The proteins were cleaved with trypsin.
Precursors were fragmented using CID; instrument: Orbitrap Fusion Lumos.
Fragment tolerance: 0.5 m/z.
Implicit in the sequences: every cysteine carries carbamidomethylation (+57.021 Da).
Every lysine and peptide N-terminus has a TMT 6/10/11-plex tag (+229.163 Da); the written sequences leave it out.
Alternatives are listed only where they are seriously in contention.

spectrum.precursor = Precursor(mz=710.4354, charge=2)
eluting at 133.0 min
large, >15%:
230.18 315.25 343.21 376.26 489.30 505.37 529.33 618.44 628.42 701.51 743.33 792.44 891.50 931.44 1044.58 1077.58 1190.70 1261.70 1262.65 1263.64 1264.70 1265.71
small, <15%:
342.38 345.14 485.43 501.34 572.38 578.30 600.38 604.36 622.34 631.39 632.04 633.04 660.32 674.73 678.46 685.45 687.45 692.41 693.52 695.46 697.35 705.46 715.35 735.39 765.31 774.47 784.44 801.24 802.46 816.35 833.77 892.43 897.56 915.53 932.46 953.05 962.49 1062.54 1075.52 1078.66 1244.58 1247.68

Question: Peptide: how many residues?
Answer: The peptide has 8 residues.

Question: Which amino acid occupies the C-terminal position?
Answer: Lysine, written K.

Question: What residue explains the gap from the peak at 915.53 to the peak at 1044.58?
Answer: For a gap of 129.05, the match is glutamate (E), with residue mass 129.04.

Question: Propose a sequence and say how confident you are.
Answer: LWVSSLEK (0.99)

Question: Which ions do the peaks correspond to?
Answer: [(376.26, "y1"), (505.37, "y2"), (618.44, "y3"), (705.46, "y4"), (792.44, "y5"), (891.50, "y6"), (1077.58, "y7"), (343.21, "b1"), (529.33, "b2"), (628.42, "b3"), (715.35, "b4"), (802.46, "b5"), (915.53, "b6"), (1044.58, "b7"), (697.35, "b4-H2O"), (784.44, "b5-H2O"), (897.56, "b6-H2O"), (315.25, "a1"), (501.34, "a2"), (687.45, "y4-H2O or a4"), (701.51, "precursor-H2O++"), (892.43, "y6 M+1"), (1078.66, "y7 M+1")]